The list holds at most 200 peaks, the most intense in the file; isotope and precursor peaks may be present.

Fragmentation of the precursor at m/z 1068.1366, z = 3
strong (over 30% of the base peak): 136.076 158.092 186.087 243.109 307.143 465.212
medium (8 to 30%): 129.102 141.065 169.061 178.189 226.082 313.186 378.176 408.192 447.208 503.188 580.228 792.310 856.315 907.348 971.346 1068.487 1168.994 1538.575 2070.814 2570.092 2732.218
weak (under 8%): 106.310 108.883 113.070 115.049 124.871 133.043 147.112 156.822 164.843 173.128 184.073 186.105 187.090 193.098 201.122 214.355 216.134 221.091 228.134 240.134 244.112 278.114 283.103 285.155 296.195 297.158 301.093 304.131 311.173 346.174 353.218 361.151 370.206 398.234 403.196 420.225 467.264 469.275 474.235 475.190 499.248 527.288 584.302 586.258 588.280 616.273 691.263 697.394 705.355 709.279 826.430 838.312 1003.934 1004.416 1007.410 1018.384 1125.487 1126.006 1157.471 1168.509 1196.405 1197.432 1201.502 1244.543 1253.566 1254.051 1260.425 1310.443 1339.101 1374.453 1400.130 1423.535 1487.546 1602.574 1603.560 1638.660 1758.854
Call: NAGYGGLGLSIEGPSKVDINC[Carbamidomethyl]EDM[Oxidation]EDGTC[Carbamidomethyl]K, 0.99
Formula: C130H208N36O52S3
Theoretical neutral mass: 3201.3900 Da
Residues the ladder does not order: N1-A2, Y4-L7, G8-E12, P14-V17, C21-E22
Peaks accounted for:
186.087  b2
465.212  y4
158.092  a2
243.109  b3
307.143  y2
136.076  imm Y
2070.814  y18
129.102  y1-H2O
169.061  b2-NH3
856.315  y7
580.228  y5
313.186  PSK internal
447.208  y4-H2O
2570.092  y23
907.348  y8-CH4SO
408.192  y3
971.346  y8
1538.575  y13-CH4SO
226.082  b3-NH3
503.188  b6-NH3
709.279  y6
193.098  GY-CO internal
370.206  GPSK internal
1260.425  y10
278.114  GYG internal
1423.535  y12-CH4SO
1007.410  y17^2
1602.574  y13
1374.453  y11
173.128  LS-CO internal
285.155  GGLG internal
216.134  SK internal
244.112  b3 iso1
691.263  y6-H2O
221.091  GY internal
1487.546  y12
201.122  LS internal
616.273  b7-NH3
838.312  y7-H2O
228.134  IN internal
187.090  b2 iso1
133.043  imm C(cam)
115.049  GG internal
147.112  y1

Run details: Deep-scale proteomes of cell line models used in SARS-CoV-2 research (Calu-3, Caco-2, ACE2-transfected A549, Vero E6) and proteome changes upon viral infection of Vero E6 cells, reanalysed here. The peptides result from digestion with trypsin. The instrument used was Orbitrap Fusion Lumos.